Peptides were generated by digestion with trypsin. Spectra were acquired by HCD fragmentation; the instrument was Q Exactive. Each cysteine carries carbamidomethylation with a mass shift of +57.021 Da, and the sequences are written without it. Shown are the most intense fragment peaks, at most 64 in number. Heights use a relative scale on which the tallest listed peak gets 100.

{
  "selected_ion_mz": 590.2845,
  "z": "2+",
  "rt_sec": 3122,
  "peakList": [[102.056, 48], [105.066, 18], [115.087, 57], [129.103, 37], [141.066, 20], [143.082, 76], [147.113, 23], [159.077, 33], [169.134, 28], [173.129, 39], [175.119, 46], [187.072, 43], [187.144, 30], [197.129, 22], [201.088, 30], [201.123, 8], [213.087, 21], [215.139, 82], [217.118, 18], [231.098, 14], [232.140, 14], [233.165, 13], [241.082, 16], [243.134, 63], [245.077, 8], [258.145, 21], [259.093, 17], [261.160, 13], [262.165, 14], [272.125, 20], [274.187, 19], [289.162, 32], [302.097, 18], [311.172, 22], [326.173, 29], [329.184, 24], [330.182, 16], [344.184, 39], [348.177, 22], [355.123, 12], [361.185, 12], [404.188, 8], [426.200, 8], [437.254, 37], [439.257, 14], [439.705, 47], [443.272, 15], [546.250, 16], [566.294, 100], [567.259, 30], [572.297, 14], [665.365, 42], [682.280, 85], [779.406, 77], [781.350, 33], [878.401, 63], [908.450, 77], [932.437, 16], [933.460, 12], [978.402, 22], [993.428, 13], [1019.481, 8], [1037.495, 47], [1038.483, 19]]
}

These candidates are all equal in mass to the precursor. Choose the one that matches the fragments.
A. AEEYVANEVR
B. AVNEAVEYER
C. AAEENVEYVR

Chosen: C (AAEENVEYVR).

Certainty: firm, 99%
Assigned peaks:
mz,ion
566.29,y4
779.41,y6
908.45,y7
143.08,b2
115.09,a2
102.06,immonium E
1037.50,y8
175.12,y1
665.37,y5
437.25,y3
272.13,b3
274.19,y2
546.25,y9-NH3++
1019.48,y8-H2O